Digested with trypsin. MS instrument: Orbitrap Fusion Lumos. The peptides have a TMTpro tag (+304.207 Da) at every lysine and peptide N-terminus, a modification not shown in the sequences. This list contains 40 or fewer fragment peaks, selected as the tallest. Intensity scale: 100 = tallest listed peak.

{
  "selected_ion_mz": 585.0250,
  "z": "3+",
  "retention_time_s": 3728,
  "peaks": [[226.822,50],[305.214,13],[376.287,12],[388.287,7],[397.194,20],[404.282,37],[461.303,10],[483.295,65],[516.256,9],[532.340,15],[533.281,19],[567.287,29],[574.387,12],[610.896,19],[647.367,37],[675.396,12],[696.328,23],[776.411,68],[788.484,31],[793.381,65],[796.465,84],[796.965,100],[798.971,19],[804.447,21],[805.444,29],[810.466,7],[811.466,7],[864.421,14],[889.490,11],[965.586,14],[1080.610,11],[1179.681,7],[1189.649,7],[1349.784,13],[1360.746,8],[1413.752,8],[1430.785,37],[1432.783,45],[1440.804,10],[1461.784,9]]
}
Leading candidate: VGLVDKPNFR (99%)
Calculated monoisotopic mass: 1752.0543 Da | Precursor error: -0.7 ppm | Cleavages seen: 6 of 9 | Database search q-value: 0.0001 | Residues whose order the peaks leave open: P7-R10
Identified fragments: {"305.21": "intact tag", "376.29": "a1", "404.28": "b1", "461.30": "b2", "483.30": "y5 2+", "516.26": "y4-NH3", "533.28": "y4", "574.39": "b3", "610.90": "b6 2+", "675.40": "y9 2+", "788.48": "b5", "965.59": "y5", "1080.61": "y6", "1179.68": "y7", "1349.78": "y9"}
Probable second peptide in the scan: VQDELAPEGFSTR (3+, m/z 584.97): b2 532.34, y5 567.29, b3 647.37, y6 696.33, b4 776.41, y7 793.38, y8 864.42, b5 889.49